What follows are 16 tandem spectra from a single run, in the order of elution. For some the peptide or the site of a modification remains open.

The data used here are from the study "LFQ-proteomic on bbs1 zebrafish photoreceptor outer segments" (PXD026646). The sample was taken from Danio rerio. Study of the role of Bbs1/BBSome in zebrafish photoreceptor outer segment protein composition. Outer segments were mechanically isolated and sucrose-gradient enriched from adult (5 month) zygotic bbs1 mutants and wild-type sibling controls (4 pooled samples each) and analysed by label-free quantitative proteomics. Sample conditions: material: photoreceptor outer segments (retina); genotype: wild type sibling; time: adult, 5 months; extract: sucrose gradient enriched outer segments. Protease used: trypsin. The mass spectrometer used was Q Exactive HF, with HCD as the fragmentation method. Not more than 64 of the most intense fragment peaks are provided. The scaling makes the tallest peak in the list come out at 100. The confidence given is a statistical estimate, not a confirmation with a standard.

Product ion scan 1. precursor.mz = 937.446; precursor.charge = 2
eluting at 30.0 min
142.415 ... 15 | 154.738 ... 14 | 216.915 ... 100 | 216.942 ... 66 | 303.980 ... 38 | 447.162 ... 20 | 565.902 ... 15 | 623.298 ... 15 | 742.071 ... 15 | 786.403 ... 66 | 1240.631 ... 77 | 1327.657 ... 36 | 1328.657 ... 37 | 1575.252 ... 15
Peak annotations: 786.403 y7, 1240.631 y11, 1327.657 y12, 447.162 b4, 1328.657 y12 iso1
ID: NGQM[Oxidation]VSPQTQPINTEGR picked at isotope +1 [probable, 90%]
Mods: oxidation on M4 | Backbone bonds with an ion: 4 of 16 | Species: Danio rerio

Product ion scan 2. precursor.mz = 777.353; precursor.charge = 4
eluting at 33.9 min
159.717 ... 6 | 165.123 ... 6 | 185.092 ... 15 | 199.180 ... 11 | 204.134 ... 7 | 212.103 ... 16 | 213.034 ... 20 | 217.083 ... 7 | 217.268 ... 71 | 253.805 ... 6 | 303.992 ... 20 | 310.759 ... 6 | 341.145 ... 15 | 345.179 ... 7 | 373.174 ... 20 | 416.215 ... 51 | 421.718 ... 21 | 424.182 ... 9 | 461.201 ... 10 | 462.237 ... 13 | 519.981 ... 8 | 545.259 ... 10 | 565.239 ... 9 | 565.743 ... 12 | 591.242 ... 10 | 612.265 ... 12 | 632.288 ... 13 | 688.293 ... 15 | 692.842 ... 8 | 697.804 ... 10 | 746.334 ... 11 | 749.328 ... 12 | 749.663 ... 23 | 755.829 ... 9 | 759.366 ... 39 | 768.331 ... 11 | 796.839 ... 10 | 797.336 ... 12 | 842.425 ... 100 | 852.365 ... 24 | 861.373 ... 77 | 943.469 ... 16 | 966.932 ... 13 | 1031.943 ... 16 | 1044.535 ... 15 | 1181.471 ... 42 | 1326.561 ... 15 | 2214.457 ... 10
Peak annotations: 204.134 y2, 416.215 y4, 632.288 y6, 842.425 y8, 421.718 y8++, 943.469 y9, 1044.535 y10, 692.842 y13++, 746.334 b6, 612.265 b10++, 697.804 b13++, 796.839 b15++, 861.373 b16++, 966.932 b18++, 852.365 b16-H2O++, 212.103 PN internal, 217.083 TD internal, 341.145 EPN internal, 797.336 b15++ iso1
ID: TEEERTPNHEGGGPTEPNETTPLTDPDGK picked at isotope +1 [probable, 90%]
Mods: none | Backbone bonds with an ion: 12 of 28 | Species: Danio rerio

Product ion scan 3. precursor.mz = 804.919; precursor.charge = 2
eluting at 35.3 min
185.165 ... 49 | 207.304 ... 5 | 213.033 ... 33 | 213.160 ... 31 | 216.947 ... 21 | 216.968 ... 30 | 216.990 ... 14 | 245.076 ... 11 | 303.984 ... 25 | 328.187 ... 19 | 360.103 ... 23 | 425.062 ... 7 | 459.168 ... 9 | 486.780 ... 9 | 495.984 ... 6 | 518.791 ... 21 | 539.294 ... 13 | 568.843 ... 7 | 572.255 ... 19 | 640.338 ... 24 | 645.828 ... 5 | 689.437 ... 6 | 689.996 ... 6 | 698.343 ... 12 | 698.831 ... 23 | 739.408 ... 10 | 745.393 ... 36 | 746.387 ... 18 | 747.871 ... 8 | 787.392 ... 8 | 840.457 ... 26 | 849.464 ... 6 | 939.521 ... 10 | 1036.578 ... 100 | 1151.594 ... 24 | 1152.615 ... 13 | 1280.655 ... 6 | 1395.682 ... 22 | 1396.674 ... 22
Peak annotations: 539.294 y5, 640.338 y6, 739.408 y7, 840.457 y8, 939.521 y9, 1036.578 y10, 518.791 y10++, 1151.594 y11, 1280.655 y12, 1395.682 y13, 698.343 y13++, 747.871 y14++, 213.160 b2, 328.187 b3, 572.255 b5, 185.165 a2, 245.076 DE internal, 360.103 DED internal, 459.168 VDED internal, 1396.674 y13 iso1
ID: IVDEDPVTVTHTGPK picked at isotope +1 [secure, 99%]
Mods: none | Backbone bonds with an ion: 10 of 14 | Species: Danio rerio

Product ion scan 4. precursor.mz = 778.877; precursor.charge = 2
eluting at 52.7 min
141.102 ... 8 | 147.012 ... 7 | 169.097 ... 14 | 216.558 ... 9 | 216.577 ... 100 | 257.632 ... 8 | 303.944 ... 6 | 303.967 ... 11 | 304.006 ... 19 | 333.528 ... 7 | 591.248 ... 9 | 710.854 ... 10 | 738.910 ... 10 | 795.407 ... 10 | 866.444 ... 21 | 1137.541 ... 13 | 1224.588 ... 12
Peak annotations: 795.407 y7, 866.444 y8, 1137.541 y11, 1224.588 y12, 169.097 b2, 591.248 b6, 141.102 a2
ID: APYSGDVASVM[Oxidation]SSIR picked at isotope +1 [probable, 90%]
Mods: oxidation on M11 | Backbone bonds with an ion: 6 of 14 | Species: Danio rerio

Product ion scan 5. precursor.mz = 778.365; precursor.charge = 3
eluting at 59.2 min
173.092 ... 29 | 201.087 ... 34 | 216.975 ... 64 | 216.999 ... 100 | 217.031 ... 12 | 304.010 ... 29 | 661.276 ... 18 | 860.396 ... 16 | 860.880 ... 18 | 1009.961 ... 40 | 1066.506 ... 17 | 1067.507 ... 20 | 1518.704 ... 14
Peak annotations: 860.396 y15++, 1009.961 y18++, 1066.506 y19++, 201.087 b2, 173.092 a2
ID: AELDALDAQHGKTDDIEMMTK picked at isotope +1 [uncertain, 60%]

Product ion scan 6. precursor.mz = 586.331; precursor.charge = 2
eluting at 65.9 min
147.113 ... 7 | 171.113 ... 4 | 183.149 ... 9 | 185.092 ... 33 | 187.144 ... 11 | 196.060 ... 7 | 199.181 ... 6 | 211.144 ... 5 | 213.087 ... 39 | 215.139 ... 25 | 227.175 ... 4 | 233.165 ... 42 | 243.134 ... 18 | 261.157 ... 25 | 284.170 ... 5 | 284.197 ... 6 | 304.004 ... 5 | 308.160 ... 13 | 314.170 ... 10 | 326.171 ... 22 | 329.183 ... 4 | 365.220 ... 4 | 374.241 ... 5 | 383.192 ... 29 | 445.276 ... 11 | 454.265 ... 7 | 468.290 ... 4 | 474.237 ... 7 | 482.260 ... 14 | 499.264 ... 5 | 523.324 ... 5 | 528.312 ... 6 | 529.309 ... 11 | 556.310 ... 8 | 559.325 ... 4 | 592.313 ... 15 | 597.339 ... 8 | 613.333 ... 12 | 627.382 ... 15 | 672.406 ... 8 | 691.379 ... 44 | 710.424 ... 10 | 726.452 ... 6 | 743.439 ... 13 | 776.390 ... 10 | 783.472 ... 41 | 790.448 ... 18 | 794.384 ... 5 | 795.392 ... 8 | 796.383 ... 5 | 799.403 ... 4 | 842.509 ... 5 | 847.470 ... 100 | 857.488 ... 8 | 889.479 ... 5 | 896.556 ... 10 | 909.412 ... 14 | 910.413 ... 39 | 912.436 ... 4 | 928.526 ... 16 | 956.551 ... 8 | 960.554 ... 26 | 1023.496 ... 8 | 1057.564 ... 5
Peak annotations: 147.113 y1, 284.170 y2, 468.290 y4, 597.339 y5, 710.424 y6, 857.488 y7, 928.526 y8, 1057.564 y9, 243.134 b2, 314.170 b3, 556.310 b5-H2O, 215.139 a2
ID: LEAFIEALHK picked at isotope +1 [probable, 90%]
Mods: none | Backbone bonds with an ion: 8 of 9 | Species: Danio rerio

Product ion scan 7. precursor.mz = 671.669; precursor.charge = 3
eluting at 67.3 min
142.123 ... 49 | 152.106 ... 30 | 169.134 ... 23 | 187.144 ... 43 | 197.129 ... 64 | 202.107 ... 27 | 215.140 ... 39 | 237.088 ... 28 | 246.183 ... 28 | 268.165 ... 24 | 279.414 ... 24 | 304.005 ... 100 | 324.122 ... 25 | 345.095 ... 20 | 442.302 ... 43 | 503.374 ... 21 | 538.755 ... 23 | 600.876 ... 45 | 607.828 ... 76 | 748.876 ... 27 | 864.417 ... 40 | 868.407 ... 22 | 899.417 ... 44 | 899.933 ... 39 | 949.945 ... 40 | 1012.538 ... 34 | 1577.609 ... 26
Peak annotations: 246.183 y2, 442.302 y4, 1012.538 y8, 748.876 y12++, 899.417 y15++, 949.945 y16++, 215.140 b2, 197.129 b2-H2O, 268.165 b3-H2O, 187.144 a2
ID: LTATEAM[Oxidation]EHPYFYPVVK picked at isotope +1 [probable, 90%]
Mods: oxidation on M7 | Backbone bonds with an ion: 6 of 16 | Species: Danio rerio

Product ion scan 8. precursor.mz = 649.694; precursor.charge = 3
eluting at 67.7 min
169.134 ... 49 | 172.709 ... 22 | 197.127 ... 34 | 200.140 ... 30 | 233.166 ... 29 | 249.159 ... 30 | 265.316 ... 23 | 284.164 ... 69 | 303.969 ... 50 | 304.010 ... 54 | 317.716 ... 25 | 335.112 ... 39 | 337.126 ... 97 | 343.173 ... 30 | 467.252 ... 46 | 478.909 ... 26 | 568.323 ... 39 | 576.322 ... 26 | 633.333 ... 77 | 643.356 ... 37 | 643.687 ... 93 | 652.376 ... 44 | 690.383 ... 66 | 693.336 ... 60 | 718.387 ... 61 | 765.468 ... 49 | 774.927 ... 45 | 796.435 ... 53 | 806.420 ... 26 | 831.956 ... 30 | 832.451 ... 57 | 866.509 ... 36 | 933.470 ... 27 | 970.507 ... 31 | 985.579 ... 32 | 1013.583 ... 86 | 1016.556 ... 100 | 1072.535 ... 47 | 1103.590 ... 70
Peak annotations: 568.323 y5, 796.435 y7, 467.252 y8++, 343.173 b3, 652.376 b6, 765.468 b7, 866.509 b8, 1013.583 b9, 633.333 b11++, 718.387 b13++, 774.927 b14++, 831.956 b15++, 643.356 precursor-H2O+++, 643.687 precursor-NH3+++, 832.451 b15++ iso1
ID: ADRPVILTFHDIGLNHK picked at isotope +1 [secure, 99%]
Mods: none | Backbone bonds with an ion: 11 of 16 | Species: Danio rerio

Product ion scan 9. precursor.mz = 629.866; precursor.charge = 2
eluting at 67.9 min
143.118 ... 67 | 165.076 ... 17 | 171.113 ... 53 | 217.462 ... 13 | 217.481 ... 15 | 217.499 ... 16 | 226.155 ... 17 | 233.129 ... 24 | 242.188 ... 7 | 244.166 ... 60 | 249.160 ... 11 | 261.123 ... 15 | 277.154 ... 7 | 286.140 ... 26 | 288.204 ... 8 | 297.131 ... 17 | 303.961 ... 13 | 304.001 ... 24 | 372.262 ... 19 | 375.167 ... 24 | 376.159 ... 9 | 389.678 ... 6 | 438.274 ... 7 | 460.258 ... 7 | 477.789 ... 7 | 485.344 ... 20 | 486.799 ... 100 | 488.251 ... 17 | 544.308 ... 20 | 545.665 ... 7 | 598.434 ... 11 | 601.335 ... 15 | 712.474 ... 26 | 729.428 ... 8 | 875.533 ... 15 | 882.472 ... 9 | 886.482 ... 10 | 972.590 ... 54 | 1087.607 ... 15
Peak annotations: 244.166 y2, 372.262 y3, 485.344 y4, 598.434 y5, 712.474 y6, 875.533 y7, 438.274 y7++, 972.590 y8, 486.799 y8++, 1087.607 y9, 544.308 y9++, 171.113 b2, 286.140 b3, 886.482 b8, 226.155 y2-H2O, 143.118 a2, 233.129 PY-CO internal, 242.188 LK internal, 261.123 PY internal, 375.167 PYN internal, 488.251 PYNI internal, 601.335 PYNIL internal, 729.428 PYNILK internal
ID: GLDPYNILKPK picked at isotope +1 [secure, 99%]
Mods: none | Backbone bonds with an ion: 8 of 10 | Species: Danio rerio

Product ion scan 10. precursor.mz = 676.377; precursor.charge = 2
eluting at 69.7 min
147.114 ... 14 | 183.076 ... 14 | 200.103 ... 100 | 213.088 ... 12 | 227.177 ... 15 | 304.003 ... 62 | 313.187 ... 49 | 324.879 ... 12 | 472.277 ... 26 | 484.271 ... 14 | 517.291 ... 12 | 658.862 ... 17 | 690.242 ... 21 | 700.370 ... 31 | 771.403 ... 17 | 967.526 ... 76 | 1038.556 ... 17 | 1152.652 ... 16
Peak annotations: 147.114 y1, 472.277 y4, 700.370 y6, 771.403 y7, 967.526 y9, 484.271 y9++, 1038.556 y10, 200.103 b2, 313.187 b3, 183.076 b2-NH3, 213.088 PD internal
ID: AQIAPVAPMPDLK picked at isotope +1 [secure, 99%]
Mods: none | Backbone bonds with an ion: 7 of 12 | Species: Danio rerio

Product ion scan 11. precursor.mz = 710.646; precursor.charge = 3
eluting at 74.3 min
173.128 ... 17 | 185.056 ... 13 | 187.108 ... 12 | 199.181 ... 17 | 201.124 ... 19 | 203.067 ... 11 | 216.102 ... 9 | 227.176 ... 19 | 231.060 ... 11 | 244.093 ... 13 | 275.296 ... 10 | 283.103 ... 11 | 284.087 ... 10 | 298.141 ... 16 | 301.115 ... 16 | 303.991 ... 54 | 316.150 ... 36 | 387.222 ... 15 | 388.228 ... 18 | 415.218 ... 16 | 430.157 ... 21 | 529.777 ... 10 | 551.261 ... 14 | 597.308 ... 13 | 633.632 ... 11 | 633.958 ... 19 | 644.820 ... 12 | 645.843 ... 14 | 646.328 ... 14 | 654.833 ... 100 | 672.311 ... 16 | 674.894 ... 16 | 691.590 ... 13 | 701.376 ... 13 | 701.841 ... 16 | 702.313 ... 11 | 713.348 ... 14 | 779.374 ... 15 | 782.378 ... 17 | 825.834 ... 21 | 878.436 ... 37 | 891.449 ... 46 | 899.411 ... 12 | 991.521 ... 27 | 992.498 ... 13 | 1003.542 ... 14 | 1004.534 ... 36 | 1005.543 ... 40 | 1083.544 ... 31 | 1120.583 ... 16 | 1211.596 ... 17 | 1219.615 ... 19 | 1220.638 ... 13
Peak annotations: 644.820 y10++, 713.348 y11++, 899.411 y14++, 231.060 b2, 825.834 b13++, 187.108 y2-NH3, 203.067 a2
ID: DDTEENHLRDYFDQFGK picked at isotope +1 [probable, 85%]
Mods: none | Backbone bonds with an ion: 5 of 16 | Species: Danio rerio

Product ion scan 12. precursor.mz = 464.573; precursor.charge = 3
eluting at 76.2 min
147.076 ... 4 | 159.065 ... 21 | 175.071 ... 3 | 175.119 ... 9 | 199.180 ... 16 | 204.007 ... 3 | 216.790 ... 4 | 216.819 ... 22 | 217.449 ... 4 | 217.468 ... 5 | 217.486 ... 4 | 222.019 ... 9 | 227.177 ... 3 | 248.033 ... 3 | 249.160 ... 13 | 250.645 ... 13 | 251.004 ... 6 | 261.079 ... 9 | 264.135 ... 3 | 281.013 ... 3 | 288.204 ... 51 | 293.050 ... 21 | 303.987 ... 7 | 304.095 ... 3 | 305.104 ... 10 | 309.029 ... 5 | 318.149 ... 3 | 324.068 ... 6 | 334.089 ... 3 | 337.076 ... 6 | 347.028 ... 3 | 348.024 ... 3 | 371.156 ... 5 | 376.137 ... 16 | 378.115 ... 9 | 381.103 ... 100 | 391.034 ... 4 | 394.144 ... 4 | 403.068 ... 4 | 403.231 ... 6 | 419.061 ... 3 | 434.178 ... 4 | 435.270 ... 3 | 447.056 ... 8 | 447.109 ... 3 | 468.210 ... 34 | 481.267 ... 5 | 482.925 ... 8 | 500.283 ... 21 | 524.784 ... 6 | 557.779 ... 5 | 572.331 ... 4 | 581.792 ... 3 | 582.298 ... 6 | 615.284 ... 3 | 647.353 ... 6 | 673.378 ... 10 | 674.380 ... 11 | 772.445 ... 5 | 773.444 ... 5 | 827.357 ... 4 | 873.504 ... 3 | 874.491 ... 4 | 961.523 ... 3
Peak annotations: 175.119 y1, 288.204 y2, 403.231 y3, 500.283 y4, 250.645 y4++, 647.353 y5, 557.779 y10++, 249.160 a2, 371.156 PSAD internal, 468.210 PPSAD internal
ID: LYPPSADFPDLR picked at isotope +1 [secure, 99%]
Mods: none | Backbone bonds with an ion: 6 of 11

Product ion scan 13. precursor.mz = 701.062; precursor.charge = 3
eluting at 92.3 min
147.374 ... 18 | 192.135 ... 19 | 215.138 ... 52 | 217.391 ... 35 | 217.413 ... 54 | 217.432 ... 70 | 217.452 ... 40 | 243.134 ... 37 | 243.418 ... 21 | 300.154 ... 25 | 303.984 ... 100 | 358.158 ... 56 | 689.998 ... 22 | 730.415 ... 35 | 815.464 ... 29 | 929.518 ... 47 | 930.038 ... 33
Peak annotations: 730.415 y13++, 815.464 y15++, 929.518 y17++, 243.134 b2, 358.158 b3, 215.138 a2, 300.154 DIA internal
ID: IEDIAVIQGDTALITRPFK picked at isotope +1 [uncertain, 60%]

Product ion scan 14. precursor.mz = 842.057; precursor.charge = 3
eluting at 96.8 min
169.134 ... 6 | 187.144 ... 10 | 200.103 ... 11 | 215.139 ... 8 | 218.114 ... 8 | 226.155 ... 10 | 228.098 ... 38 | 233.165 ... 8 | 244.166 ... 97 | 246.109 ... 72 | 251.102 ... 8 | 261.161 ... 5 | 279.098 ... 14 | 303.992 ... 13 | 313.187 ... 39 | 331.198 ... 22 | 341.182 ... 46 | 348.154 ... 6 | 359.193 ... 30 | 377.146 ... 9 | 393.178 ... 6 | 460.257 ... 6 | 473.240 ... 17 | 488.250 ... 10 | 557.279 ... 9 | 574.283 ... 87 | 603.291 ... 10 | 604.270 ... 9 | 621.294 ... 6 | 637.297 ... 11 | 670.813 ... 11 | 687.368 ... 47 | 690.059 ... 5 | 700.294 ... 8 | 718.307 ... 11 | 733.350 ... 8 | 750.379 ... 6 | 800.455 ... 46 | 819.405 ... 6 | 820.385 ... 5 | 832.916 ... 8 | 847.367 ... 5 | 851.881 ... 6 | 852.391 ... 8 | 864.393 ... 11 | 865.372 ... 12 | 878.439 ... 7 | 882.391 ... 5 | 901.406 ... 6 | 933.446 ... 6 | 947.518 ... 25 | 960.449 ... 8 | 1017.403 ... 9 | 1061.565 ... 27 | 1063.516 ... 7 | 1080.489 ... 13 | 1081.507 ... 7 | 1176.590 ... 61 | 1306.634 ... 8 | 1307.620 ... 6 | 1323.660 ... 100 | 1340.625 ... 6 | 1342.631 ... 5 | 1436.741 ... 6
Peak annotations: 1017.403 y8, 1340.625 y11, 670.813 y11++, 851.881 y15++, 901.406 y16++, 279.098 b2, 604.270 b5-H2O, 251.102 a2
ID: DYITEVVGSSMPLIGEHQM[Oxidation]EDR picked at isotope +2 [uncertain, 50%]

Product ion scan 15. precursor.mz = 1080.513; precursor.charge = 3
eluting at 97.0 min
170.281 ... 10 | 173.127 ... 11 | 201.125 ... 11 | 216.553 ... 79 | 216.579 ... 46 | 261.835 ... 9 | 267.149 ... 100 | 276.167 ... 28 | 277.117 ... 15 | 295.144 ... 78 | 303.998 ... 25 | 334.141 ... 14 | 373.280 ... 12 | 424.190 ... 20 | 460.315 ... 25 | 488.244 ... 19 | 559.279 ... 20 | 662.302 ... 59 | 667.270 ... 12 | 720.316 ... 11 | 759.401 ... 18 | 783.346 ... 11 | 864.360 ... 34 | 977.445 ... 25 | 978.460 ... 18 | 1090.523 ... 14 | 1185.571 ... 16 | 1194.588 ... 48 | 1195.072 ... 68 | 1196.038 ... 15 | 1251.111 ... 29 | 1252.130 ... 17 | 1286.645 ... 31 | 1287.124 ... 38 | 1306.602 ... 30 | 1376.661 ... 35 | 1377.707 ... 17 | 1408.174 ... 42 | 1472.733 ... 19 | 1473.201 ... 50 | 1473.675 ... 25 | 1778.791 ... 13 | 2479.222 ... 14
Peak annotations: 373.280 y3, 460.315 y4, 1376.661 y12, 1194.588 y23++, 1251.111 y24++, 1286.645 y25++, 1408.174 y28++, 295.144 b2, 424.190 b3, 667.270 b6, 1185.571 y23-H2O++, 267.149 a2, 334.141 FEG internal
ID: FFEGGEAITTGAAHAESSVTEDDDEIVSLIK picked at isotope +1 [probable, 90%]
Mods: none | Backbone bonds with an ion: 8 of 30 | Species: Danio rerio

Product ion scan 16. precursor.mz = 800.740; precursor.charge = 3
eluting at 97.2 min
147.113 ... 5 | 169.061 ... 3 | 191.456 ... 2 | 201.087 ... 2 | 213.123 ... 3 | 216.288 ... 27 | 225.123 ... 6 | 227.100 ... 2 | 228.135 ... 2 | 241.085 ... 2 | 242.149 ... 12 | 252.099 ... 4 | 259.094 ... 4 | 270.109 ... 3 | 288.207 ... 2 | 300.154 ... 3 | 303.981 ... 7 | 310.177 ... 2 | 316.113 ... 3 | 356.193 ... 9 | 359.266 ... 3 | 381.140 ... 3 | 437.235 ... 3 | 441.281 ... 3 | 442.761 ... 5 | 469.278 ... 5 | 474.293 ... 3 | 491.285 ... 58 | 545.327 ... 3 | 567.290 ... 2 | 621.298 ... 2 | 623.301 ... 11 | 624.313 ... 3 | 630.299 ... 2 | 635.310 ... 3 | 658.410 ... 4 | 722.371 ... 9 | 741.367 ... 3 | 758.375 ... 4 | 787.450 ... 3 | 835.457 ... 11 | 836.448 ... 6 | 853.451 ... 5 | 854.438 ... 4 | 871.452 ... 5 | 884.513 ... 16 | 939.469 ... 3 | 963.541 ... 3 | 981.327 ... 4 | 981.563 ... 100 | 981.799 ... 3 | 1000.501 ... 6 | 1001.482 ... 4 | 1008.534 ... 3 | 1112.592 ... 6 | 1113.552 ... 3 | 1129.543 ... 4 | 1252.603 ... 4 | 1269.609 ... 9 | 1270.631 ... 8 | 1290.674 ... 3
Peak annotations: 147.113 y1, 359.266 y3, 474.293 y4, 545.327 y5, 658.410 y6, 787.450 y7, 884.513 y8, 442.761 y8++, 981.563 y9, 491.285 y9++, 1112.592 y10, 242.149 b2, 356.193 b3, 469.278 b4, 758.375 b7, 871.452 b8, 1000.501 b9, 1129.543 b10, 963.541 y9-H2O, 225.123 b2-NH3, 853.451 b8-H2O, 854.438 b8-NH3, 1269.609 b12-H2O, 441.281 a4, 228.135 NL internal, 241.085 EE-H2O internal, 259.094 EE internal, 300.154 LAD internal, 316.113 EEG internal, 623.301 PPELAD internal
ID: LQNLSDSIEEGTMPPELADVIK picked at isotope +1 [secure, 99%]
Mods: none | Backbone bonds with an ion: 16 of 21 | Species: Danio rerio